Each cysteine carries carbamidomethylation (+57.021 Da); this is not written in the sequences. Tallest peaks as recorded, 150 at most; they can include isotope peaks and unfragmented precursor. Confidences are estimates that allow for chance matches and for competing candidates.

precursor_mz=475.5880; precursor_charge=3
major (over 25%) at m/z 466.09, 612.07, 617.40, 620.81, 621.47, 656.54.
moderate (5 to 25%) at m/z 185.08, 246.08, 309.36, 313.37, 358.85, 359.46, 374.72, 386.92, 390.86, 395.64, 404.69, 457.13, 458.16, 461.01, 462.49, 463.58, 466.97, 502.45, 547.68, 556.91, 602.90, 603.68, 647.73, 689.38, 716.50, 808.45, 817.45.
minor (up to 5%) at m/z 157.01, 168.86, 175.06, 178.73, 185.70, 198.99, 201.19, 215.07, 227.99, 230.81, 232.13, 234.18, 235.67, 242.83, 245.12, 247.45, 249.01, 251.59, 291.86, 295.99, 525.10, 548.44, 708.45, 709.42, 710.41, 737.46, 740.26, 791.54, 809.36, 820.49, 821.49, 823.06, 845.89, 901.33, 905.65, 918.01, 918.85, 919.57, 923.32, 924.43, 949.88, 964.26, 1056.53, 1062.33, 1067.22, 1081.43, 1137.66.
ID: LAQGHTTVDE[Methyl]LAR
Certainty: good, 90%
Mods: methylation on E10
Precursor error: +0.2 ppm
Matched intensity: 63%
Bonds covered: 10 of 12
Source protein: Plectin (PLEC, Q15149)
Peak annotations: 620.81 [y11++], 612.07 [y11-H2O++], 617.40 [y5], 656.54 [y12++], 556.91 [y10++], 359.46 [y3], 502.45 [y4], 462.49 [b9++], 185.08 [b2], 647.73 [y12-H2O++ or y12-NH3++], 404.69 [b8++], 808.45 [b8], 313.37 [b3], 716.50 [y6], 358.85 [y6++], 246.08 [y2], 309.36 [y5++], 817.45 [y7], 709.42 [b7], 809.36 [b8 M+1], 175.06 [y1]

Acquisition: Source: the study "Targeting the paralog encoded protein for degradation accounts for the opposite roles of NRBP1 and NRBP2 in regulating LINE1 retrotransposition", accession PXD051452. The sample was sourced from Homo sapiens. The proteins had been digested by trypsin. Fragment m/z values are accurate only to about 0.5.